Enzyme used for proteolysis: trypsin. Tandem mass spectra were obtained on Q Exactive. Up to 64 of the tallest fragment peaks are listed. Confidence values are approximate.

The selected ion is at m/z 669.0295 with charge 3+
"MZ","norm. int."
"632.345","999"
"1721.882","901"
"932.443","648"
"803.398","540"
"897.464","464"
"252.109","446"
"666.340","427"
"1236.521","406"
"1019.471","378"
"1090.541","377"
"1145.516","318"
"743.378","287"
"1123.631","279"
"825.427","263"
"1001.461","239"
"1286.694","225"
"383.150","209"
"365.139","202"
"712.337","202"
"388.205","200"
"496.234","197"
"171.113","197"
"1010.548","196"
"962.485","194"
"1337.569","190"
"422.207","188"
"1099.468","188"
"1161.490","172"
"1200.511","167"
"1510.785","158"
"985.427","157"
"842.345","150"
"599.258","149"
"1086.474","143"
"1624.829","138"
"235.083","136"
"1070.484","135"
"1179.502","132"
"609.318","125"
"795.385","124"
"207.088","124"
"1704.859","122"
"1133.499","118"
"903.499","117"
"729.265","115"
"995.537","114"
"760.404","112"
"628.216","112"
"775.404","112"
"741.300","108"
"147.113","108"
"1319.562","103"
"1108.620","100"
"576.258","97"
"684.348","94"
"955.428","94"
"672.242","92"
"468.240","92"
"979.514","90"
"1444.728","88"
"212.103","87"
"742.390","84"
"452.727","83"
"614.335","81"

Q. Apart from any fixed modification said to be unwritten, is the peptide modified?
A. No, none.

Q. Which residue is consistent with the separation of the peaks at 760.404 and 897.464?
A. The difference is 137.060, which corresponds to histidine (H), residue mass 137.059.

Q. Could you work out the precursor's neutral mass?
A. Using (m/z − 1.00728) × 3, the mass is 2004.067 Da.

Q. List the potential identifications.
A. {"LGLPNSHYLIHQPLSGMK": "99%"}

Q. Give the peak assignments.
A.
147.113: y1
171.113: b2
422.207: y4
599.258: int. PNSHY
614.335: y6-H2O
632.345: y6
742.390: y7-H2O
743.378: y7-NH3
760.404: y7
897.464: y8
995.537: b9
1010.548: y9
1108.620: b10
1123.631: y10
1286.694: y11
1510.785: y13
1624.829: y14
1704.859: y15-NH3
1721.882: y15

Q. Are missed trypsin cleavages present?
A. The peptide contains none.

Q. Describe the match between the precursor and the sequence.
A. Using the theoretical m/z of 669.0278, one obtains an error of +2.6 ppm.